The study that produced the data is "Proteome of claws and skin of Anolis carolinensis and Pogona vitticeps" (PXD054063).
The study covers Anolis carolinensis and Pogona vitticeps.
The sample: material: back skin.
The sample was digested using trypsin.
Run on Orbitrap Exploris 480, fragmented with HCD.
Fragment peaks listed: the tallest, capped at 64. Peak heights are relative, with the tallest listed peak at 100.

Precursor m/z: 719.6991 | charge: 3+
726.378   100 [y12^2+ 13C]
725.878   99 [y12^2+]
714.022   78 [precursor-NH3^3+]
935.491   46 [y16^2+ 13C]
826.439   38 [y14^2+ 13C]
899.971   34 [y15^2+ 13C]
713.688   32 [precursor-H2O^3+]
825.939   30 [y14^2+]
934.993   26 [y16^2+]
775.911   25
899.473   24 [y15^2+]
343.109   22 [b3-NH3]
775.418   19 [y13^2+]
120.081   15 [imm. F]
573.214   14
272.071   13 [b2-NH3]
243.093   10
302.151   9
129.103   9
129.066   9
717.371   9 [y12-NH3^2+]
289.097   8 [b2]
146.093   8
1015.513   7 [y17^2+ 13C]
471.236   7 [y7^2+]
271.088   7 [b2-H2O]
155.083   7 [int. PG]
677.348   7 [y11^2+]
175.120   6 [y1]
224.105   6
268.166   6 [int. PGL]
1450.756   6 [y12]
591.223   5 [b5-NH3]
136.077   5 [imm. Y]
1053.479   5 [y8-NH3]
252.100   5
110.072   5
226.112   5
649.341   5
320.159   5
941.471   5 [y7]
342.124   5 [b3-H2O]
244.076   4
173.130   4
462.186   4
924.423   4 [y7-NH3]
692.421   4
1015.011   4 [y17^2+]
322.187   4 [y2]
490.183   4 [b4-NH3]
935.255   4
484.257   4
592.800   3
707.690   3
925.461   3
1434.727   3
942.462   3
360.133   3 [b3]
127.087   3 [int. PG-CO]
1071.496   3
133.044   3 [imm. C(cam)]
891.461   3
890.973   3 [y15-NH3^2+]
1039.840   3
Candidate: QC[Carbamidomethyl]AFTVPGLIEGNEYRFR [90%]
Modifications: carbamidomethylation on C2; Molecular formula: C96H145N27O28S; Monoisotopic mass: 2156.0473 Da; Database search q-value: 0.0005; Organism: Pogona vitticeps; Order not fixed by the main ion series: G8-E11, G12-R16